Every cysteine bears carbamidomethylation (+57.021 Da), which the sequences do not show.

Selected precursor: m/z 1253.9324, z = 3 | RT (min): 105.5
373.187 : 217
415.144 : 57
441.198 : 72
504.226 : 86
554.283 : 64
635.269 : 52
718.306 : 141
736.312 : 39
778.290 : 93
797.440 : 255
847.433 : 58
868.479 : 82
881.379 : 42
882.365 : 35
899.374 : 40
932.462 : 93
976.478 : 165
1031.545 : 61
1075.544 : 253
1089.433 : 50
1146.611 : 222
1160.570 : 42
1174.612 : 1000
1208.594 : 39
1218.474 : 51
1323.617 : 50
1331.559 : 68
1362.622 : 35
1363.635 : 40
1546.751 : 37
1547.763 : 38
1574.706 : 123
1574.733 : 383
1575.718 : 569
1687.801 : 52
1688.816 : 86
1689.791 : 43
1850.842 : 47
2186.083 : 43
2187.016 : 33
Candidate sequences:
* YRDELGIEVVPFQMMTYLPDSDEYAPVDEIPK 90%
Mods: none | Monoisotopic mass: 3758.7736 Da | Precursor mass error: +0.5 ppm | Explained intensity: 69% | Bond coverage: 12 of 31 | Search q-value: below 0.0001 | Protein's organism: Sordaria macrospora
Assigned peaks: 797.440 y7; 868.479 y8; 1031.545 y9; 1160.570 y10; 1362.622 y12; 1574.733 y14; 1687.801 y15; 1850.842 y16; 847.433 b7; 976.478 b8; 1075.544 b9; 1174.612 b10; 2186.083 b18; 1146.611 a10; 373.187 internal PFQ; 415.144 internal PDSD; 441.198 internal PVDE; 504.226 internal PFQM; 554.283 internal PVDEI; 635.269 internal PFQMM; 736.312 internal PFQMMT; 1363.635 y12 M+1; 1688.816 y15 M+1

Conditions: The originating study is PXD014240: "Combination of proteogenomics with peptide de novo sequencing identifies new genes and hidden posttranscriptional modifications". Biological source: Sordaria macrospora. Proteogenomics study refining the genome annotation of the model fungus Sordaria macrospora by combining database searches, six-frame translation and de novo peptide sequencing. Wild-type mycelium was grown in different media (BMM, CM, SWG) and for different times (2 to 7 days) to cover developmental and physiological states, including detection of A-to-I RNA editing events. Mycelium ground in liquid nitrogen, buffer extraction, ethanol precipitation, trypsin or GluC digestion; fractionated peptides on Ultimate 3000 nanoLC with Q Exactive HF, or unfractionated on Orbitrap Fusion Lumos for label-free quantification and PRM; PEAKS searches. Conditions of this sample: strain: R19027 (wild type); genotype: wild type; genome: PRJNA391581; material: mycelium; time: 7 days; medium: BMM liquid medium; method: trypsin digestion, pH 8. Digestion of the proteins employed trypsin.